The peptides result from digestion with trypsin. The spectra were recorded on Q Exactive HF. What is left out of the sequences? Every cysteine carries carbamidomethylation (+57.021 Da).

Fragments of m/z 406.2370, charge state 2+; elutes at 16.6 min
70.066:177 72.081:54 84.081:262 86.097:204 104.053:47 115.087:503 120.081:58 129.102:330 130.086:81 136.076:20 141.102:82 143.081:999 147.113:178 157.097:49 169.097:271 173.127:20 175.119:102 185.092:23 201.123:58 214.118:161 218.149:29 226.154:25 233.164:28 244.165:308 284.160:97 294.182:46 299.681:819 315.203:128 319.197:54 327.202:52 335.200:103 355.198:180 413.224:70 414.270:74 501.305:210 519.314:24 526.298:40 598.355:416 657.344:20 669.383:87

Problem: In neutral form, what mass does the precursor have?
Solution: Mass (neutral) 810.459 Da, computed as (m/z − 1.00728) × 2.

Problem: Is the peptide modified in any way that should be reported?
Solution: Modifications to report: none.

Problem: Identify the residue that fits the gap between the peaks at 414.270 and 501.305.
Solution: A residue mass of 87.032, that of serine (S), matches the observed gap of 87.035.

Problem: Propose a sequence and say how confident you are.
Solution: AAAPSVAPK (99%)

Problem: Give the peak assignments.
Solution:
70.066,immonium P
72.081,immonium V
84.081,immonium K-NH3
115.087,a2+
129.102,y1-H2O+
130.086,y1-NH3+
141.102,internal AP-CO
143.081,b2+
147.113,y1+
157.097,internal PS-CO
169.097,internal AP
185.092,internal PS
214.118,b3+
226.154,y2-H2O+
244.165,y2+
284.160,internal PSV
299.681,y6++
315.203,y3+
335.200,y7++
355.198,internal APSV
414.270,y4+
501.305,y5+
598.355,y6+

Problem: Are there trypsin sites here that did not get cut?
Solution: No missed sites.